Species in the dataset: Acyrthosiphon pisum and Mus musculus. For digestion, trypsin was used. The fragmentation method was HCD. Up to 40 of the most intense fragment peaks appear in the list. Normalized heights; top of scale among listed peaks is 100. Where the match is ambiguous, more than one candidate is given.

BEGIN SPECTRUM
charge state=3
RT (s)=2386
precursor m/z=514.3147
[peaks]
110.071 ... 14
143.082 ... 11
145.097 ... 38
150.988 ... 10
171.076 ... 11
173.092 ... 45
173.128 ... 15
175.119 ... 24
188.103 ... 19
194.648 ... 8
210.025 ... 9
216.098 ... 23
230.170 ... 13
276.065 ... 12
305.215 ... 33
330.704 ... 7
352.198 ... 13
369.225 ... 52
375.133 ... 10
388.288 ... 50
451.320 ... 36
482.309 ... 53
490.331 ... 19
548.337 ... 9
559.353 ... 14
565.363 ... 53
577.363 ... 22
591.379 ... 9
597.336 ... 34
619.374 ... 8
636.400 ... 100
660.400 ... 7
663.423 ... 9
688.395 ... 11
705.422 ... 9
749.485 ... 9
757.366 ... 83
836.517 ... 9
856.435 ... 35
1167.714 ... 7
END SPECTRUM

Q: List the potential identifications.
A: NTGK[TMTpro]SIANK[TMTpro]
Estimated confidence: 0.99
Other contenders: -

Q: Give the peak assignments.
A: y3 (636.400), y2 (565.363), y1 (451.320), whole tag (305.215), b2 (216.098), internal GK[TMTpro]S (577.363), a2 (188.103), internal GK[TMTpro]S-H2O (559.353), b4-NH3 (688.395), y7++ (663.423), internal TGK[TMTpro] (591.379), y2-NH3 (548.337), y5 (836.517), y4 (749.485), b4 (705.422), y3-NH3 (619.374)

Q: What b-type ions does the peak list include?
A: b2 and b4.

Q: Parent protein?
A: Isocitrate dehydrogenase [NAD] subunit gamma 1, mitochondrial (Idh3g, P70404, Mus musculus), residues 312 to 320.

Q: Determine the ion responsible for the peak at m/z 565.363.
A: That peak, m/z 565.363, is y2: the last 2 residues (NK), charge 1+.

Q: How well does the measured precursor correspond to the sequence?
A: Theoretical m/z 514.3149; mass error -0.5 ppm.